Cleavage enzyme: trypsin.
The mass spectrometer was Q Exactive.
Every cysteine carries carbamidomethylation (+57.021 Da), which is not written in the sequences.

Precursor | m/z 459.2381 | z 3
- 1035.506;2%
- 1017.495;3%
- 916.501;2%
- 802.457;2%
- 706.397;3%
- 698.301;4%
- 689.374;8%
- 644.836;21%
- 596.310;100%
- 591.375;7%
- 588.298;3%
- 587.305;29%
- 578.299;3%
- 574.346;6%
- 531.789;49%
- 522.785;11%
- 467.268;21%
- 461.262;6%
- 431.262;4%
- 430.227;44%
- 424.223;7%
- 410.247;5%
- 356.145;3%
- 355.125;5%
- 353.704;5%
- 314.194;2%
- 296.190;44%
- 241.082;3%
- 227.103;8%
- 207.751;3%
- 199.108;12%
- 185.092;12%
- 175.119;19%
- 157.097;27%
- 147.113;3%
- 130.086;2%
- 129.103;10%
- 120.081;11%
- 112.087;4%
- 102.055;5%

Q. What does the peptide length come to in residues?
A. 11 residues in total.

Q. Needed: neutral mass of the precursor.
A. 1374.692 Da, from (m/z − 1.00728) × 3.

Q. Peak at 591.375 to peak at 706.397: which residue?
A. Measured gap 115.022 versus residue mass 115.027: a match to aspartate (D).

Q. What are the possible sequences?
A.
  SPEENLDLFRR [0.99]

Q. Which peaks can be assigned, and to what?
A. 102.055 -> immonium E, 112.087 -> immonium R-NH3, 120.081 -> immonium F, 157.097 -> a2, 175.119 -> y1, 185.092 -> b2, 199.108 -> int. PE-CO, 227.103 -> int. PE, 296.190 -> y4++, 314.194 -> y2-NH3, 353.704 -> y5++, 356.145 -> int. PEE, 410.247 -> y6++, 430.227 -> y10+++, 461.262 -> y3-NH3, 467.268 -> y7++, 522.785 -> y8-H2O++, 531.789 -> y8++, 574.346 -> y4-NH3, 587.305 -> y9-H2O++, 591.375 -> y4, 596.310 -> y9++, 644.836 -> y10++, 689.374 -> y5-NH3, 698.301 -> int. PEENLD, 706.397 -> y5, 802.457 -> y6-NH3, 916.501 -> y7-NH3